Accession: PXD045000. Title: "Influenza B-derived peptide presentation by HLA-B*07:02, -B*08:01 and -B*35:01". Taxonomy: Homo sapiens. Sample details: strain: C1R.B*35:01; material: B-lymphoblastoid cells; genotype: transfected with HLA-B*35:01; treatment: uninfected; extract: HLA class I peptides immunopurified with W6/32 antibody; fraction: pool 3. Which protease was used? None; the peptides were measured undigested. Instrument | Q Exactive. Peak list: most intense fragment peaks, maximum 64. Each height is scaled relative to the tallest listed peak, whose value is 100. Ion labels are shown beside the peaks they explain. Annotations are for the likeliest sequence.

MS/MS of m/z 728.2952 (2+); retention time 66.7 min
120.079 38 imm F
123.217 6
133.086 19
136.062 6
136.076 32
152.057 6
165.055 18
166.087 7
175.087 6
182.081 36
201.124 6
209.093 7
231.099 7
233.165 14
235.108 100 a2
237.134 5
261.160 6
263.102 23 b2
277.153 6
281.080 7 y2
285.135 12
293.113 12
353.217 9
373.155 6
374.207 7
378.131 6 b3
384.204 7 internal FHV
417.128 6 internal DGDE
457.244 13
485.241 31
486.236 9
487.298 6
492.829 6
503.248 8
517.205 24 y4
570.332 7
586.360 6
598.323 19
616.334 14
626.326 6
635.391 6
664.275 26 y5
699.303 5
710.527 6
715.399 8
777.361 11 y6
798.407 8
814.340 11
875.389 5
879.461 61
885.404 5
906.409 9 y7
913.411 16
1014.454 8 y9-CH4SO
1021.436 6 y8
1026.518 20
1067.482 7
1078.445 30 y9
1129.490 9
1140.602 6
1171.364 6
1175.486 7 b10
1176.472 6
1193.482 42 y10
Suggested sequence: DFDGDEIFHVDM[Oxidation]
Conf.: near certain
Mods: oxidation on M12
Molecular formula: C63H86N14O24S
Mass error: +6.8 ppm
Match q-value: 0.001
Neutral mass: 1454.576 Da